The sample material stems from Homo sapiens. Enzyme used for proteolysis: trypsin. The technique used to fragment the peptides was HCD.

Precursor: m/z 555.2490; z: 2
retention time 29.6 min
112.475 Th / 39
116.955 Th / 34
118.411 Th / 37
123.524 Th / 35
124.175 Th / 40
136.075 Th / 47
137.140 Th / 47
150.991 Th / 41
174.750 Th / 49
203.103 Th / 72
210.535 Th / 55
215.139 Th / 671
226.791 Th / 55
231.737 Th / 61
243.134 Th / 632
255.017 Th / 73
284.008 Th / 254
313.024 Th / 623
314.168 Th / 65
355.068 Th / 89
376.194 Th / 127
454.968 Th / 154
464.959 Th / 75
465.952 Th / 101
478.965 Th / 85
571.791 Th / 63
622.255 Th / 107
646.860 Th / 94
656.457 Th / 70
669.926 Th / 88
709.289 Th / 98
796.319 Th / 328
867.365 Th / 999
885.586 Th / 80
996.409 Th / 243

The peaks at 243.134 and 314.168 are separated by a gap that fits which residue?
They sit 71.034 apart, and that matches alanine (A) (residue mass 71.037).

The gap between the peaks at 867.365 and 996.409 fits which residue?
The separation is 129.044, consistent with glutamate (E) at residue mass 129.043.

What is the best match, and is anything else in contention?
IEASSMDGSGR - near certain, 99%

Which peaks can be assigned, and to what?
{"a2": 215.139, "b2": 243.134, "b3": 314.168, "y4": 376.194, "y6": 622.255, "y7": 709.289, "y8": 796.319, "y9": 867.365, "y10": 996.409}